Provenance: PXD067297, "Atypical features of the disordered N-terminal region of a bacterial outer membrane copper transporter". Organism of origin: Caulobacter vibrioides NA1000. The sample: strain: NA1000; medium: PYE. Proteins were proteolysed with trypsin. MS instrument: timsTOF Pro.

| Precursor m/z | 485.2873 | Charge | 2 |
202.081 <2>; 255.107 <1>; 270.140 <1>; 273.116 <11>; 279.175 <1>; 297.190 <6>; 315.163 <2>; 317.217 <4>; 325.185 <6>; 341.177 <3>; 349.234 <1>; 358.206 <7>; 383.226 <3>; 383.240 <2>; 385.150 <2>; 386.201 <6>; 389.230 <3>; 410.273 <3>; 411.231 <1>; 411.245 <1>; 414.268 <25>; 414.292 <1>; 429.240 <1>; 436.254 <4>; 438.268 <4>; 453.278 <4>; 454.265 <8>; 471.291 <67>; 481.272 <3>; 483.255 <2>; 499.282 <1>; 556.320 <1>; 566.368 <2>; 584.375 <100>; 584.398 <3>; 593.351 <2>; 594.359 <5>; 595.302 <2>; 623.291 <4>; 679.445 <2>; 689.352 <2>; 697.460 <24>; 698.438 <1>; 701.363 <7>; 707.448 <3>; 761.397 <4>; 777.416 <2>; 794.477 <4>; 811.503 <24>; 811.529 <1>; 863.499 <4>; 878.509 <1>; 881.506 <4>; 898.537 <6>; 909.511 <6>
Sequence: ASNIIGPGLK (0.99)
Explained intensity: 77% | Bond coverage: 7 of 9 | Protein's organism: Caulobacter vibrioides | Observed mass: 968.560 Da | Residues the ladder does not order: G8-K10
Annotation:
202.081 <2> "internal-SN"; 255.107 <1> "b3-H2O"; 270.140 <1> "unknown"; 273.116 <11> "b3"; 279.175 <1> "unknown"; 297.190 <6> "unknown"; 315.163 <2> "internal-SNI"; 317.217 <4> "y3"; 325.185 <6> "internal-IGPG"; 341.177 <3> "unknown"; 349.234 <1> "y7^2"; 358.206 <7> "a4"; 383.226 <3> "unknown"; 383.240 <2> "unknown"; 385.150 <2> "unknown"; 386.201 <6> "b4"; 389.230 <3> "unknown"; 410.273 <3> "unknown"; 411.231 <1> "unknown"; 411.245 <1> "unknown"; 414.268 <25> "y4"; 414.292 <1> "unknown"; 429.240 <1> "unknown"; 436.254 <4> "unknown"; 438.268 <4> "unknown"; 453.278 <4> "unknown"; 454.265 <8> "y5-NH3"; 471.291 <67> "y5"; 481.272 <3> "b5-H2O"; 483.255 <2> "unknown"; 499.282 <1> "b5"; 556.320 <1> "b6"; 566.368 <2> "unknown"; 584.375 <100> "y6"; 584.398 <3> "unknown"; 593.351 <2> "unknown"; 594.359 <5> "unknown"; 595.302 <2> "unknown"; 623.291 <4> "unknown"; 679.445 <2> "unknown"; 689.352 <2> "unknown"; 697.460 <24> "y7"; 698.438 <1> "unknown"; 701.363 <7> "unknown"; 707.448 <3> "unknown"; 761.397 <4> "unknown"; 777.416 <2> "unknown"; 794.477 <4> "y8-NH3"; 811.503 <24> "y8"; 811.529 <1> "unknown"; 863.499 <4> "unknown"; 878.509 <1> "unknown"; 881.506 <4> "y9-NH3"; 898.537 <6> "y9"; 909.511 <6> "unknown"